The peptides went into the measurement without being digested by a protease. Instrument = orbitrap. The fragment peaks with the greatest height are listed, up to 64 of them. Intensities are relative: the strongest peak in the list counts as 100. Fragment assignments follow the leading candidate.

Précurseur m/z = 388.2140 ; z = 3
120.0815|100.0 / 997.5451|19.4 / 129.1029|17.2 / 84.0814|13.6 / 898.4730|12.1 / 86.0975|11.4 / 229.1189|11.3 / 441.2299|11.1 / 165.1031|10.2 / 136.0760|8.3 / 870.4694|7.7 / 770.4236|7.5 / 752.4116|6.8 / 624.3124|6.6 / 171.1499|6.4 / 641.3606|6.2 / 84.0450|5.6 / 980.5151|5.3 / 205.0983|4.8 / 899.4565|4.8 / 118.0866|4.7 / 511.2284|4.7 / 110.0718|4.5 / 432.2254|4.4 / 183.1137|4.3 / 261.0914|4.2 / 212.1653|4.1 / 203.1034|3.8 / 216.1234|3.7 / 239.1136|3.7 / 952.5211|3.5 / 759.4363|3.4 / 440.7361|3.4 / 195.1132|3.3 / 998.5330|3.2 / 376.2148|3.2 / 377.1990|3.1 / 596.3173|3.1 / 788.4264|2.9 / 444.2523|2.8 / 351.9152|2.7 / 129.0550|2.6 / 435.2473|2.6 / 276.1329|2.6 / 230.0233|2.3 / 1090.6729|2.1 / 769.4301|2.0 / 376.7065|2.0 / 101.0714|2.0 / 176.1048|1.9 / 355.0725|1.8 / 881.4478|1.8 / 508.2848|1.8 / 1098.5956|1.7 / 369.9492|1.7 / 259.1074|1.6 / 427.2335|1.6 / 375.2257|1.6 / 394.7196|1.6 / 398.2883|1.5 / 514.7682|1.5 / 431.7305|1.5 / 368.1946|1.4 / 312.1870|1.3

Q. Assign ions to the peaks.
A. y1 118.0866 | y3 375.2257 | y6 759.4363 | y7(2+) 444.2523 | y8(2+) 508.2848 | b2 276.1329 | y2-H2O 229.1189 | y7-NH3 870.4694 | y7-H2O(2+) 435.2473 | y8-H2O 997.5451 | y8-NH3 998.5330 | b2-NH3 259.1074 | b8-NH3(2+) 514.7682 | int. RIK 398.2883 | Imm-E-H2O 84.0450 | Imm-K-NH3 84.0814 | Imm-L/I 86.0975 | Imm-Q 101.0714 | Imm-F 120.0815

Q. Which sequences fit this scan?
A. FQQDRIKEV
Confidence in the match: 99%

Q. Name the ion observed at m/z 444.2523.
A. At m/z 444.2523: y7(2+), corresponding to the last 7 residues (QDRIKEV), charge 2+.